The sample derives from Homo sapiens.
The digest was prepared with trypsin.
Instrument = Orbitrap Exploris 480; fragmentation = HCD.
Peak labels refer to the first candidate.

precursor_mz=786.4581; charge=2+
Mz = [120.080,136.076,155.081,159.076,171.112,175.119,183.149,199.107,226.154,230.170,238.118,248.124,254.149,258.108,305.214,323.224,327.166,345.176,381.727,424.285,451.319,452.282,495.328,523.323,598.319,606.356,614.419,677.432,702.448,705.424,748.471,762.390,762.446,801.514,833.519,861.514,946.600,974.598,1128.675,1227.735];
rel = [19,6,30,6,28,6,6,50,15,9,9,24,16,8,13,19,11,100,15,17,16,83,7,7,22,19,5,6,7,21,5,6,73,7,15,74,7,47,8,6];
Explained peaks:
- 248.124: y3 +TGA
- 345.176: y4 +P
- 598.319: y7 +PGV
- 452.282: b1 +(+304.21)-F
- 606.356: b3 +PG
- 705.424: b4 +V
- 762.446: b5 +G
- 861.514: b6 +V
- 974.598: b7 +L
- 1128.675: b9 +PG
- 1227.735: b10 +V
- 327.166: y4-H2O
- 424.285: a1
- 677.432: a4
- 833.519: a6
- 946.600: a7
- 155.081: int(PG)
- 159.076: int(TG)
- 171.112: int(PT-CO)
- 199.107: int(PT)
- 254.149: int(PGV)
- 523.323: int(PGVGVL)
- 120.080: Imm-F
- 305.214: cleaved tag
Candidate sequences:
1. (+304.21)-FPGVGVLPGVPTGA (near certain)
Modifications: a TMTpro tag on the N-terminus
Formula: C68[13C]7H119N15[15N]2O19
Theoretical neutral mass: 1570.9044 Da
Precursor mass error: -1.7 ppm
Matched intensity: 83%
Bond coverage: 9 of 13
Precursor neutral mass: 1570.902 Da
Order not fixed by the main ion series: P2-G3, P8-G9, T12-A14